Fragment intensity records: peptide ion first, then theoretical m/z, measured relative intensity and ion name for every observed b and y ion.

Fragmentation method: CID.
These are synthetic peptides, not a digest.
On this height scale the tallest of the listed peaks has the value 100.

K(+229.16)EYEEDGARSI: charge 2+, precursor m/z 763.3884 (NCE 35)
487.31 14 b2
503.29 90 y5
576.27 2 b8++
618.32 10 y6
650.37 4 b3
654.33 29 b9++
697.84 10 b10++
747.36 11 y7
779.41 15 b4
908.46 16 b5
1023.48 100 b6
1039.47 11 y9
1080.50 2 b7
1151.54 4 b8
1168.51 1 y10

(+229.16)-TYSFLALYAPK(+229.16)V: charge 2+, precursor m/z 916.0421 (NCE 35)
331.22 6 b1
475.34 3 y2
494.28 7 b2
572.40 100 y3
581.31 9 b3
625.89 3 y9++
643.43 52 y4
669.41 1 y10++
728.38 37 b4
750.94 3 y11++
806.50 52 y5
841.47 65 b5
857.50 42 b11++
990.62 24 y7
1025.59 55 b7
1103.70 13 y8
1188.65 34 b8
1250.77 7 y9
1259.69 38 b9
1337.80 6 y10
1500.87 3 y11

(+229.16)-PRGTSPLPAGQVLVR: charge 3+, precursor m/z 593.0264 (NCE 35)
175.12 2 y1
242.17 1 b2++
274.19 2 y2
307.70 2 y5++
321.20 1 b4++
364.72 7 b5++
387.27 7 y3
413.24 20 b6++
420.26 58 y8++
469.78 95 b7++
483.32 2 b2
486.34 8 y4
518.31 15 b8++
525.33 1 y10++
540.35 2 b3
553.83 24 b9++
582.34 7 b10++
614.40 6 y5
646.37 18 b11++
647.88 1 y13++
671.42 39 y6
695.90 20 b12++
725.93 2 y14++
728.43 6 b5
742.46 27 y7
752.45 19 b13++
801.98 14 b14++
825.48 2 b6
839.51 100 y8
938.56 47 b7
952.59 3 y9
1049.65 3 y10

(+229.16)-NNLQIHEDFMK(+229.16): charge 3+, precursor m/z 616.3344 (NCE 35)
344.21 2 b1
376.28 29 y1
449.73 2 y5++
458.26 10 b2
475.27 58 b6++
507.32 44 y2
518.26 49 y6++
539.80 67 b7++
571.34 10 b3
574.80 12 y7++
597.31 100 b8++
638.83 1 y8++
654.38 48 y3
670.84 46 b9++
695.37 2 y9++
699.40 56 b4
736.36 14 b10++
752.40 2 y10++
769.41 63 y4
812.48 85 b5
898.45 58 y5
949.54 3 b6
1035.51 14 y6
1078.58 2 b7
1148.60 1 y7

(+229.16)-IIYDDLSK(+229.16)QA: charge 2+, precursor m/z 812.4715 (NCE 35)
343.25 40 b1
456.34 41 b2
575.37 17 y3
619.40 17 b3
641.35 2 y9++
662.40 19 y4
703.92 55 b8++
734.43 100 b4
767.95 71 b9++
775.49 98 y5
849.46 87 b5
890.51 76 y6
962.54 15 b6
1005.54 24 y7
1049.57 8 b7
1168.60 60 y8
1281.69 46 y9

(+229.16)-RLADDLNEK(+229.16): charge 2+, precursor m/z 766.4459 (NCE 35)
376.28 21 y1
386.27 7 b1
400.73 1 b5++
457.27 2 b6++
481.75 1 y6++
499.36 1 b2
505.32 7 y2
514.29 1 b7++
570.39 9 b3
573.81 2 y8++
578.81 3 b8++
619.36 8 y3
685.42 100 b4
732.45 84 y4
800.45 74 b5
847.47 92 y5
913.53 3 b6
962.50 6 y6
1027.57 5 b7
1033.54 5 y7
1146.62 14 y8
1156.62 16 b8

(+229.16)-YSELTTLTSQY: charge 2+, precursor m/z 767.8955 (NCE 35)
310.14 12 y2
393.23 1 b1
397.17 17 y3
480.27 4 b2
498.22 34 y4
609.31 6 b3
611.30 17 y5
712.35 13 y6
722.39 17 b4
813.40 9 y7
823.44 22 b5
924.49 27 b6
926.48 4 y8
1037.57 100 b7
1055.53 1 y9
1138.62 60 b8
1142.56 2 y10
1225.65 26 b9